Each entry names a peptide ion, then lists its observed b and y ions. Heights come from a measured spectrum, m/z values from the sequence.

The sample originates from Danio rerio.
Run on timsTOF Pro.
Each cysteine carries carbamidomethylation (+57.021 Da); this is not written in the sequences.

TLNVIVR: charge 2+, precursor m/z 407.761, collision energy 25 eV
peak_mz:274.187; i:21; ann:y2
peak_mz:329.182; i:17; ann:b3
peak_mz:387.271; i:32; ann:y3
peak_mz:486.340; i:61; ann:y4
peak_mz:600.383; i:100; ann:y5
peak_mz:713.467; i:12; ann:y6

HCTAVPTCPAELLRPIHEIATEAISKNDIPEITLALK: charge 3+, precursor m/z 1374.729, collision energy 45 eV
peak_mz:298.097; i:52; ann:b2
peak_mz:331.234; i:65; ann:y3
peak_mz:444.318; i:49; ann:y4
peak_mz:470.182; i:100; ann:b4
peak_mz:545.366; i:29; ann:y5
peak_mz:569.250; i:86; ann:b5
peak_mz:658.450; i:65; ann:y6
peak_mz:884.545; i:51; ann:y8
peak_mz:977.493; i:19; ann:b17²⁺
peak_mz:997.629; i:63; ann:y9
peak_mz:1020.583; i:43; ann:y19²⁺
peak_mz:1098.556; i:16; ann:b19²⁺
peak_mz:1226.699; i:36; ann:y11
peak_mz:1249.120; i:17; ann:b22²⁺
peak_mz:1258.702; i:84; ann:y23²⁺
peak_mz:1441.826; i:41; ann:y13
peak_mz:1563.279; i:32; ann:b28²⁺

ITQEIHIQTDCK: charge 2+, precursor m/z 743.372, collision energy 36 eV
peak_mz:215.139; i:22; ann:b2
peak_mz:307.143; i:81; ann:y2
peak_mz:343.198; i:14; ann:b3
peak_mz:422.170; i:15; ann:y3
peak_mz:472.240; i:100; ann:b4
peak_mz:523.218; i:79; ann:y4
peak_mz:585.324; i:31; ann:b5
peak_mz:651.277; i:55; ann:y5
peak_mz:722.383; i:38; ann:b6
peak_mz:764.361; i:38; ann:y6
peak_mz:835.467; i:16; ann:b7
peak_mz:901.420; i:32; ann:y7
peak_mz:963.526; i:13; ann:b8
peak_mz:1014.504; i:6; ann:y8
peak_mz:1064.573; i:22; ann:b9
peak_mz:1143.546; i:24; ann:y9
peak_mz:1179.600; i:5; ann:b10
peak_mz:1271.605; i:43; ann:y10

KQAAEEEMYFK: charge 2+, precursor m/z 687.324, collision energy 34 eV
peak_mz:257.161; i:14; ann:b2
peak_mz:294.181; i:52; ann:y2
peak_mz:328.198; i:36; ann:b3
peak_mz:399.235; i:28; ann:b4
peak_mz:457.245; i:100; ann:y3
peak_mz:528.278; i:32; ann:b5
peak_mz:588.285; i:96; ann:y4
peak_mz:657.320; i:36; ann:b6
peak_mz:717.328; i:41; ann:y5
peak_mz:786.363; i:64; ann:b7
peak_mz:846.370; i:90; ann:y6
peak_mz:917.403; i:28; ann:b8
peak_mz:975.413; i:32; ann:y7
peak_mz:1046.450; i:11; ann:y8
peak_mz:1080.467; i:22; ann:b9
peak_mz:1117.487; i:36; ann:y9
peak_mz:1227.535; i:29; ann:b10
peak_mz:1245.546; i:10; ann:y10

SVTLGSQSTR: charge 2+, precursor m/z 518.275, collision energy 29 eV
peak_mz:288.155; i:70; ann:b3
peak_mz:491.257; i:100; ann:y4
peak_mz:578.289; i:89; ann:y5
peak_mz:635.311; i:100; ann:y6
peak_mz:748.395; i:64; ann:y7
peak_mz:849.442; i:69; ann:y8